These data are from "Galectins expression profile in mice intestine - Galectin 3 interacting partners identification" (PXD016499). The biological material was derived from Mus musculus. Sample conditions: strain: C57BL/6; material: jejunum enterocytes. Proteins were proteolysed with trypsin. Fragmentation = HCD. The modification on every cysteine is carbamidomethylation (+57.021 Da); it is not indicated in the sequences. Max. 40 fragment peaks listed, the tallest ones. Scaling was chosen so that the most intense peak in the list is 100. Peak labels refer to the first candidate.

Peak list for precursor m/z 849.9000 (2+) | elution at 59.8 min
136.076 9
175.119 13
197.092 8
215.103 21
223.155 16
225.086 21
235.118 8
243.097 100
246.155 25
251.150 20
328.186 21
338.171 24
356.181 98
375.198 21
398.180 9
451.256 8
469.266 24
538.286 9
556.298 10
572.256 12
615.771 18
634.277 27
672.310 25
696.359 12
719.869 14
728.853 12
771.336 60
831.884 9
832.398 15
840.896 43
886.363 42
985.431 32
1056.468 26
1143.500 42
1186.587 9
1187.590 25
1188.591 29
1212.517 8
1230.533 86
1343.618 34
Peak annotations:
y1: 175.119
y2: 246.155
y3: 375.198
y6: 634.277
y7: 771.336
y8: 886.363
y9: 985.431
y10: 1056.468
y11: 1143.500
y11^2: 572.256
y12: 1230.533
y12^2: 615.771
y13: 1343.618
y13^2: 672.310
y14^2: 728.853
b2: 243.097
b3: 356.181
b4: 469.266
b5: 556.298
y12-H2O: 1212.517
b2-H2O: 225.086
b3-H2O: 338.171
b4-H2O: 451.256
b5-H2O: 538.286
b7-H2O: 696.359
a2: 215.103
a3: 328.186
parent-H2O^2: 840.896
Candidate: [Acetyl]-EALLSSAVDHGSDEAR - moderate
Observed mass: 1697.785 Da